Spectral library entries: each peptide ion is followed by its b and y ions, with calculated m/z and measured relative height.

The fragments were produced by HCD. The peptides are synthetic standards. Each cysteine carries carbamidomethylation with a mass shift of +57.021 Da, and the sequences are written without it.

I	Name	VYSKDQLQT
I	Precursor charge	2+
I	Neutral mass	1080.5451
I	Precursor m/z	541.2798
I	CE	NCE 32
mass/charge  rel_int      annotation
120.066      240          y1
248.124      180          y2
263.139      490          b2
593.293      100          b5
721.352      360          b6
732.389      120          y6
819.421      999          y7
834.436      559          b7
982.484      370          y8
//

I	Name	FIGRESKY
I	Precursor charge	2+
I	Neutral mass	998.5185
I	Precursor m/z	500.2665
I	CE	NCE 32
mass/charge  rel_int      annotation
182.081      260          y1
261.160      70           b2
310.176      40           y2
370.190      20           y6^2
397.208      30           y3
409.730      50           b7^2
426.732      80           y7^2
474.282      40           b4
526.251      10           y4
603.325      80           b5
682.352      10           y5
690.357      120          b6
739.373      999          y6
818.452      250          b7
852.457      280          y7
//

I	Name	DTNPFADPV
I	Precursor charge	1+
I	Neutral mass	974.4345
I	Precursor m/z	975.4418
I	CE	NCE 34
mass/charge  rel_int      annotation
118.086      20           y1
215.139      999          y2
217.082      210          b2
330.166      240          y3
331.125      609          b3
428.178      589          b4
575.246      140          b5
645.324      460          y6
646.283      180          b6
761.310      60           b7
//

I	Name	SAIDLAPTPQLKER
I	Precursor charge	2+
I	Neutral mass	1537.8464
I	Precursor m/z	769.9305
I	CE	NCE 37
mass/charge  rel_int      annotation
159.076      160          b2
175.119      150          y1
272.160      90           b3
304.162      30           y2
387.187      270          b4
432.257      40           y3
436.253      20           y7^2
484.780      40           y8^2
500.271      40           b5
520.298      30           y9^2
545.341      40           y4
673.399      40           y5
769.409      20           b8
770.452      250          y6
871.500      40           y7
968.552      999          y8
1039.589     270          y9
1152.674     90           y10
1267.700     100          y11
//

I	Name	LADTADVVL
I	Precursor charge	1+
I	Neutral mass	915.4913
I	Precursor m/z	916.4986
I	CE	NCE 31
mass/charge  rel_int      annotation
185.128      170          b2
231.170      80           y2
300.155      430          b3
401.203      340          b4
472.240      270          b5
587.267      999          b6
686.336      629          b7
785.404      90           b8
//

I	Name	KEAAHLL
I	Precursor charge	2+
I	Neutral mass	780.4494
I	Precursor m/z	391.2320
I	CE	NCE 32
mass/charge  rel_int      annotation
132.102      110          y1
245.186      170          y2
258.145      60           b2
269.143      360          b5^2
325.685      40           b6^2
329.182      50           b3
382.245      200          y3
400.219      190          b4
453.282      40           y4
524.319      150          y5
537.278      999          b5
650.362      30           b6
653.362      200          y6
//